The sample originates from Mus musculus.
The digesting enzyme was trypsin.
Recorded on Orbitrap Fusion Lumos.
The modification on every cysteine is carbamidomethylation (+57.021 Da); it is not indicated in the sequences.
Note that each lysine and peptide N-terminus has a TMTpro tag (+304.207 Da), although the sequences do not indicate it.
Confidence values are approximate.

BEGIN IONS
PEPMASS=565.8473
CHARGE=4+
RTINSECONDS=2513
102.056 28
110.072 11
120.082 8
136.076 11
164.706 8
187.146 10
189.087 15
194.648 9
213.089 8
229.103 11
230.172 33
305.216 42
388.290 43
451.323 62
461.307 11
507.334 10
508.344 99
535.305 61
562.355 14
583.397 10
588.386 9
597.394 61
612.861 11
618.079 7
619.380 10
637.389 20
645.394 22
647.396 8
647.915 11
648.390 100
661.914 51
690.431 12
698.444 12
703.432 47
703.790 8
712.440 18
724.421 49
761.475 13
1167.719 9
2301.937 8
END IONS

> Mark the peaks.
102.056 is imm. E | 305.216 is cleaved tag | 451.323 is y1 | 508.344 is y2 | 535.305 is b2 | 562.355 is int. KE | 588.386 is b5-H2O(2+) | 597.394 is b5(2+) | 619.380 is y3-H2O | 637.389 is y3 | 648.390 is b3 | 661.914 is b6(2+) | 703.432 is b7-H2O(2+) | 712.440 is b7(2+) | 724.421 is y4 | 761.475 is b4

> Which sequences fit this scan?
TELLKETISEGK (prob. 99%)

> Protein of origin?
Myelin-oligodendrocyte glycoprotein (Mog, Q61885), residues 97 to 108.

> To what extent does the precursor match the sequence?
Computed m/z 565.8450, giving +4.1 ppm error.

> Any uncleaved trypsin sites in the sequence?
1; cleavage was missed after K5.